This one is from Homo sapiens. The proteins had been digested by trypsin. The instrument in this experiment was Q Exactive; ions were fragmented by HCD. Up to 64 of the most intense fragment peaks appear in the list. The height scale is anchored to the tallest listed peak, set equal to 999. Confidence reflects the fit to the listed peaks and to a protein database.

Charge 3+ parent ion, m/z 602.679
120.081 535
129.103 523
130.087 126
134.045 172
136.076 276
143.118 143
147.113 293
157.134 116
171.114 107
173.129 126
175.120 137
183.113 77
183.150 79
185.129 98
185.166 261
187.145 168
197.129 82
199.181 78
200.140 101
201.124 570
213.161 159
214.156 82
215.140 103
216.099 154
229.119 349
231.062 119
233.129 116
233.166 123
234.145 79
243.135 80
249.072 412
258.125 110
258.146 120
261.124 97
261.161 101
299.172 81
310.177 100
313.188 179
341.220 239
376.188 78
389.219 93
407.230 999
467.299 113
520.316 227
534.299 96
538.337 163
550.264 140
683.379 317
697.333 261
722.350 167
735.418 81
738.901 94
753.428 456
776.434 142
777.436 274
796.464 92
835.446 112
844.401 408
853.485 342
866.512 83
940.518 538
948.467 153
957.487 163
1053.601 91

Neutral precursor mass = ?
1805.015 Da = 3 × (m/z − 1.00728).

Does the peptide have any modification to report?
No, none to report.

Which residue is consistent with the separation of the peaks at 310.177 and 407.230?
Peak-to-peak difference 97.053; matches proline (P), residue mass 97.053.

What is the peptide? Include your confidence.
AKGPLASQISGLYLPYK - secure

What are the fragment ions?
y1-H2O 129.103, y1-NH3 130.087, immonium Y 136.076, y1 147.113, b2-NH3 183.113, b2 200.140, int(ISG) 258.146, b6-NH3^2+ 261.161, y2 310.177, b7^2+ 313.188, y3-H2O 389.219, y3 407.230, b5 467.299, y4 520.316, b6 538.337, y5 683.379, b8-H2O 735.418, b8 753.428, y6 796.464, y7 853.485, b9 866.512, y8 940.518, y9 1053.601

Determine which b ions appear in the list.
b2, b5, b6, b7, b8 and b9.